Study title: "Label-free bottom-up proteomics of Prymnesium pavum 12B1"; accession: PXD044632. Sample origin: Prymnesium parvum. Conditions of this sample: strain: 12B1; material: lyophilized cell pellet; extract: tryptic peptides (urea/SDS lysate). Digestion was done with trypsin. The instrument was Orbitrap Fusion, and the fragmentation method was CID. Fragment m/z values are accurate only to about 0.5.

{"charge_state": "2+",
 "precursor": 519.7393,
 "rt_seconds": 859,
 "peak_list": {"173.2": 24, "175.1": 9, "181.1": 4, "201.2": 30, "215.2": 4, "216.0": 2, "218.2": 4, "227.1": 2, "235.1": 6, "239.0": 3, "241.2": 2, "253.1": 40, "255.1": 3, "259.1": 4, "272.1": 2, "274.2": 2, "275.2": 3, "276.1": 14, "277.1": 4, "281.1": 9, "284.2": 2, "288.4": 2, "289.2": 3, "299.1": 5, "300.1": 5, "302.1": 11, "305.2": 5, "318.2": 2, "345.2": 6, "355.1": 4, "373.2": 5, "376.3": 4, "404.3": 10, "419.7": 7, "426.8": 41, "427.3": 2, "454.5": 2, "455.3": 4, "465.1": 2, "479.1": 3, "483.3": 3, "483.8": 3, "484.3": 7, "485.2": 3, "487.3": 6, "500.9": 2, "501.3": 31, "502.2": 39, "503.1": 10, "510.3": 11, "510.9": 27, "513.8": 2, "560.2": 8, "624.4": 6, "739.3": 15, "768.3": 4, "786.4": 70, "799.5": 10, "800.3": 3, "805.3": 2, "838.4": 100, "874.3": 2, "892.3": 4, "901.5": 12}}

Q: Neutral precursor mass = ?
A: The value is 1037.464 Da, the product of (m/z − 1.00728) and 2.

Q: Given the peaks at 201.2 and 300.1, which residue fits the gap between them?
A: The step is 98.9; valine (V) has residue mass 99.1 and matches it.

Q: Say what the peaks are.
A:
276.1,y2 +EK
739.3,y6
838.4,y7 +V
419.7,y7(2+)
201.2,b2 +TV
300.1,b3 +V
502.2,b5 +DS
892.3,b8 +C[+57.0215]TE
484.3,b5-H2O
874.3,b8-H2O
173.2,a2
272.1,a3
510.9,p-H2O(2+)
485.2,b5-H2O 13C
503.1,b5 13C

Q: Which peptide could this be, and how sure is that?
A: TVVDSC[+57.0215]TEK
Chance of being right: 0.99
Alternatives: none

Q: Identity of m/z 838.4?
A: Peak at m/z 838.4, assigned y7: the last 7 residues (VDSCTEK), charge 1+.

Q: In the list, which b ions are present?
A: b2, b3, b5 and b8.

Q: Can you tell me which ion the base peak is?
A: m/z 838.4 corresponds to y7, i.e. the last 7 residues (VDSCTEK), charge 1+.